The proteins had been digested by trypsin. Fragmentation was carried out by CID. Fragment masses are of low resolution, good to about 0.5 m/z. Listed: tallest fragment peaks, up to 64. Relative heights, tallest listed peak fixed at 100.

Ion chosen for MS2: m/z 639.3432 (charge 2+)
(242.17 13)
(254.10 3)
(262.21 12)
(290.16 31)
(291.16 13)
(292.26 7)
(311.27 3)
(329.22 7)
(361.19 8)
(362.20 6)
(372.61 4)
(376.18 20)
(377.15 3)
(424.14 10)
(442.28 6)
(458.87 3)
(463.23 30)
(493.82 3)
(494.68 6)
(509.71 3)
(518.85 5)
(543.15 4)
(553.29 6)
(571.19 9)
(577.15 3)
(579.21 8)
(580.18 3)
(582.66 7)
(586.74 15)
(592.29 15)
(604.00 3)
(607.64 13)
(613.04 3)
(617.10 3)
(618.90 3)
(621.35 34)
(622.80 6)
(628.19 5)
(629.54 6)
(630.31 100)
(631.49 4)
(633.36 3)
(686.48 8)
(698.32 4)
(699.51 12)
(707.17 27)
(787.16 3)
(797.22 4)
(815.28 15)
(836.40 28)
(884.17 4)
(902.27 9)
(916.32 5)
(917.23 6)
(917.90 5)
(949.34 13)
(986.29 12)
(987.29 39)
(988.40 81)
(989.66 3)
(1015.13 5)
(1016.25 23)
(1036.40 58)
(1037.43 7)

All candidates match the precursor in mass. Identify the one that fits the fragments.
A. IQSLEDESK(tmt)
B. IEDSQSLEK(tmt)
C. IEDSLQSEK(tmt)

A, peptide IQSLEDESK(tmt).

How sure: near certain
Interpreted peaks: 242.17 -> b2, 329.22 -> b3, 376.18 -> y1, 377.15 -> y1 isotope, 424.14 -> b4-H2O, 442.28 -> b4, 463.23 -> y2, 553.29 -> b5-H2O, 571.19 -> b5, 592.29 -> y3, 630.31 -> precursor-H2O^2+, 707.17 -> y4, 797.22 -> b7-H2O, 815.28 -> b7, 836.40 -> y5, 902.27 -> b8, 949.34 -> y6, 1036.40 -> y7, 1037.43 -> y7 isotope